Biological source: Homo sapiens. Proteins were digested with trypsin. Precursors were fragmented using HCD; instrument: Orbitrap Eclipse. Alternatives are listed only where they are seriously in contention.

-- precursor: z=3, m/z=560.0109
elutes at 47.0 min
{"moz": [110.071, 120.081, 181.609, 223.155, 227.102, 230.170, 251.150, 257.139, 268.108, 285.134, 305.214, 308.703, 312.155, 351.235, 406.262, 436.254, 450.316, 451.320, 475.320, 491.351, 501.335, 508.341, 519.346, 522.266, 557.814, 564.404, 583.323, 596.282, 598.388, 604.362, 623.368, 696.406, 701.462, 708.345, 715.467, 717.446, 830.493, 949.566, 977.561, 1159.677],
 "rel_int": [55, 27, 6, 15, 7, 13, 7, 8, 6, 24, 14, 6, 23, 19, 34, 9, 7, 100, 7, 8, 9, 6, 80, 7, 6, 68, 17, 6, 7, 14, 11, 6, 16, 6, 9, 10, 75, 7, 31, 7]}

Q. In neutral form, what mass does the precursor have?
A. 1677.011 Da, where the mass equals 3 times (m/z − 1.00728).

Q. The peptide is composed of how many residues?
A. Residues: 9.

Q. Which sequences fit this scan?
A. (+304.21)-TLPVDFHIK(+304.21) (very high, 99%)

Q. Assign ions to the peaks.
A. 451.320 y1, 519.346 b2, 830.493 b5, 564.404 y2, 110.071 imm. H, 406.262 b1, 977.561 b6, 120.081 imm. F, 285.134 internal FH, 312.155 internal PVD, 351.235 y3 2+, 701.462 y3, 223.155 internal HI-CO, 305.214 whole tag, 715.467 b4, 501.335 b2-H2O, 257.139 internal FH-CO, 491.351 a2, 949.566 a6, 251.150 internal HI, 1159.677 y7, 598.388 b3-H2O, 557.814 b7 2+, 596.282 internal PVDFH

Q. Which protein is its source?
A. Lethal(3)malignant brain tumor-like protein 2 (L3MBTL2, Q969R5), residues 306 to 314.

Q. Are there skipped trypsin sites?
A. The peptide contains none.

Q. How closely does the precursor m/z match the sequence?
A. theoretical_mz=560.0110; error=-0.1 ppm.

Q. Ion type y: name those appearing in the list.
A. y1, y2, y3 and y7.